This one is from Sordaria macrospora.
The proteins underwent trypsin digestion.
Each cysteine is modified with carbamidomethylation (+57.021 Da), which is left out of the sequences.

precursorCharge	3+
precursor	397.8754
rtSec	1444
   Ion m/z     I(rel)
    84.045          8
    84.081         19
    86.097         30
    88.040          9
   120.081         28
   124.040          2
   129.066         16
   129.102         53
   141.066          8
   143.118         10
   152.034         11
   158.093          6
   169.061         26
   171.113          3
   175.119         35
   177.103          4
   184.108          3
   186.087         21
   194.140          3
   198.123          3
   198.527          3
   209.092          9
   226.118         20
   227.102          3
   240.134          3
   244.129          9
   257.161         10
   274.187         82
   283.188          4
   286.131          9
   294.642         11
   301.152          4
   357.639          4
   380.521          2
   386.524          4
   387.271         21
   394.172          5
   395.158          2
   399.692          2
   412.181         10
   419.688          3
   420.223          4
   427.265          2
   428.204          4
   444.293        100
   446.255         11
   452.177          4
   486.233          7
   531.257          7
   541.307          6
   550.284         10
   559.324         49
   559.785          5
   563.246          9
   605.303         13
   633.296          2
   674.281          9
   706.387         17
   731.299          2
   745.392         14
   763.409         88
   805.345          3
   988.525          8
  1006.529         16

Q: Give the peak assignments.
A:
mz,ion
175.12,y1
274.19,y2
387.27,y3
194.14,y3(2+)
444.29,y4
559.32,y5
706.39,y6
763.41,y7
446.26,y8(2+)
1006.53,y9
186.09,b2
486.23,b5
633.30,b6
805.35,b8
257.16,y2-NH3
427.27,y4-NH3
541.31,y5-H2O
745.39,y7-H2O
988.53,y9-H2O
169.06,b2-NH3
412.18,b4-NH3
731.30,b7-NH3
394.17,b8-H2O(2+)
158.09,a2
605.30,a6
143.12,internal-GL-CO
171.11,internal-GL
244.13,internal-DK
301.15,internal-DKG
84.05,immonium Q-NH3
84.08,immonium K-NH3
86.10,immonium L/I
88.04,immonium D
120.08,immonium F

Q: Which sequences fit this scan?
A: GQDKGFDGLVR
Estimated probability: 99%

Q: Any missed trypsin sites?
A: No cut occurred after K4, so the count is 1.

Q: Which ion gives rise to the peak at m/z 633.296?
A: mz=633.296; ion=b6; description=the first 6 residues (GQDKGF), charge 1+